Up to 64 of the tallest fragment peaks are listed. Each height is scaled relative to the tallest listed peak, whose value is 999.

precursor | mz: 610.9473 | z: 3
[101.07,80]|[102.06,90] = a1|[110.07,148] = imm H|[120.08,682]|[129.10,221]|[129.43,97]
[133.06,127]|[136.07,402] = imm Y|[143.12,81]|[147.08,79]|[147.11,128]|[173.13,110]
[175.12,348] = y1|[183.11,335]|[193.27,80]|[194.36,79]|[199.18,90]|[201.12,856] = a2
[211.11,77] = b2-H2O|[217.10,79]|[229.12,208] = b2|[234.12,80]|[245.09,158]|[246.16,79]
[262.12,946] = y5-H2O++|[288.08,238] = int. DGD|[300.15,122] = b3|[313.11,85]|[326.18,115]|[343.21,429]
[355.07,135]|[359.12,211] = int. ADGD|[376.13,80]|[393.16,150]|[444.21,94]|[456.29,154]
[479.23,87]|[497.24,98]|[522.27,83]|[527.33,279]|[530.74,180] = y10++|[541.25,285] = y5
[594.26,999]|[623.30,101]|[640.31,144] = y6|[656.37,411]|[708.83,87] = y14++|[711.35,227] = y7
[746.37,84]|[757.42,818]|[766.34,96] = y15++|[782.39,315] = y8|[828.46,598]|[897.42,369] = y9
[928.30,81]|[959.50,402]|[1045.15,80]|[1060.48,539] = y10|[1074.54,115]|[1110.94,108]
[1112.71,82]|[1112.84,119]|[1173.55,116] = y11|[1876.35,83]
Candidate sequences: {"EVADGDALYDAAVGHGDR": "almost certain"}
Elemental formula: C76H115N23O30 | Cleavages seen: 11 of 17 | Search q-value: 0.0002 | From protein: Probable multifunctional mycocerosic acid synthase membrane-associated Mas (mas, I6Y231) | Residues: 514-531 | Species: Mycobacterium tuberculosis
Looks chimeric with: FNMATEALPAR (2+, m/z 610.81): 246.16: y2, 343.21: y3, 393.16: b3, 456.29: y4, 527.33: y5, 656.37: y6, 757.42: y7, 828.46: y8, 959.50: y9

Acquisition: The study covers Homo sapiens and Mycobacterium tuberculosis H37Rv. Recorded for this sample: material: exhaled breath condensate; extract: total protein, trypsin digest. The sample was digested using trypsin. Data acquired on Q Exactive HF-X.